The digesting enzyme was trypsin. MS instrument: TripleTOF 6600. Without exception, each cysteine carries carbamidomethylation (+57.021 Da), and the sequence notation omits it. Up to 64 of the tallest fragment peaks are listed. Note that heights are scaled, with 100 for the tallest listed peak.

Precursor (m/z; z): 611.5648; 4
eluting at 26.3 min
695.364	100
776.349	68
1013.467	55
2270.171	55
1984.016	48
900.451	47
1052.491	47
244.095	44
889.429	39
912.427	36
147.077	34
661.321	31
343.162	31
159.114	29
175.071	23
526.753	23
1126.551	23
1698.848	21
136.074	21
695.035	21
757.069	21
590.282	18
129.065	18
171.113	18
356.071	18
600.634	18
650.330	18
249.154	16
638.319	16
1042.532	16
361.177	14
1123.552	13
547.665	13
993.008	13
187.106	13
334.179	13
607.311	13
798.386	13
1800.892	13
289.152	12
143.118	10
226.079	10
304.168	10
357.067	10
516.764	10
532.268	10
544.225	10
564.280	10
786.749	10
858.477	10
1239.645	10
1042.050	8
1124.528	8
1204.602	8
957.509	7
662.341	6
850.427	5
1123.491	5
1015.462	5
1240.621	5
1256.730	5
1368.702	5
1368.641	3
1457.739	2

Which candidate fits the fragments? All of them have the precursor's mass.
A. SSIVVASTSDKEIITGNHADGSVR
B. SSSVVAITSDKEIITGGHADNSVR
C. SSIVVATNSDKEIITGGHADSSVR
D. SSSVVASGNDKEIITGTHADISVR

B fits best. The counts of b and y ions that match are 11 for A, 19 for B, 2 for C and 7 for D.

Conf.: confident, 99%
Ions assigned:
143.118: int(VA-CO)
147.077: a2
159.114: int(SV-CO)
171.113: int(VA)
175.071: b2
187.106: int(SV)
244.095: b3-H2O
343.162: b4-H2O
361.177: b4
590.282: y5
600.634: y17+++
607.311: prec-NH3++++
638.319: y18+++
661.321: y6
695.035: y20+++
757.069: y22+++
798.386: y7
900.451: y17++
912.427: y9
1013.467: y10
1042.050: y20++
1126.551: y11
1204.602: b12
1239.645: y12
1368.702: y13
1698.848: y16
1984.016: y19